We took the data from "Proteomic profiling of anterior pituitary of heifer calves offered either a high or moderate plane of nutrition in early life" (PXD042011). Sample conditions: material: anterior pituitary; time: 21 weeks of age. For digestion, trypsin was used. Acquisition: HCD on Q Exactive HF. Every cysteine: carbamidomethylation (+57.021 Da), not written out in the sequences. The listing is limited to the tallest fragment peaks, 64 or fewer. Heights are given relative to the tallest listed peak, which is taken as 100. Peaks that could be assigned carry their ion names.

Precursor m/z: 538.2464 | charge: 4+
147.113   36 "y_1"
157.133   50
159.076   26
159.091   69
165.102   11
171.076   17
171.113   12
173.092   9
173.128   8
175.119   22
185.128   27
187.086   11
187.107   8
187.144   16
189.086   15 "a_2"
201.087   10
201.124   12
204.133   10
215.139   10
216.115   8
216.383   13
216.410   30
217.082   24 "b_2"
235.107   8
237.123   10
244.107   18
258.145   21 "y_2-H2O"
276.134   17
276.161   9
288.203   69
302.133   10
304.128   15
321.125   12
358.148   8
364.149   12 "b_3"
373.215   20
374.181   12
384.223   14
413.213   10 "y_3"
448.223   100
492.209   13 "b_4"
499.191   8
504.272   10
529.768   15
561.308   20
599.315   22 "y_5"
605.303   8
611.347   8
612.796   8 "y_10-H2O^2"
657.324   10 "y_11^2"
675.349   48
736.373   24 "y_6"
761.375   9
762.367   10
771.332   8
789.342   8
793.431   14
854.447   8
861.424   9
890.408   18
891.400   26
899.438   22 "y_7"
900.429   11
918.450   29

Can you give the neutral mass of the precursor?
Applying (m/z − 1.00728) × 4 yields 2148.956 Da.

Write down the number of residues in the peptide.
Number of residues: 18.

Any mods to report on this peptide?
No, none to report.

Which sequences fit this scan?
TDFQQGCAETLYHSVHEK (very strong)

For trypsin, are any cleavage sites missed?
It has none.

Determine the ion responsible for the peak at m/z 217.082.
m/z 217.082 is identified as b_2, representing the first 2 residues (TD), charge 1+.

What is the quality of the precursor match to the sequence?
Calculated m/z: 538.2456; error: +1.4 ppm.

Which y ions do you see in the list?
y1, y3, y5, y6, y7 and y11.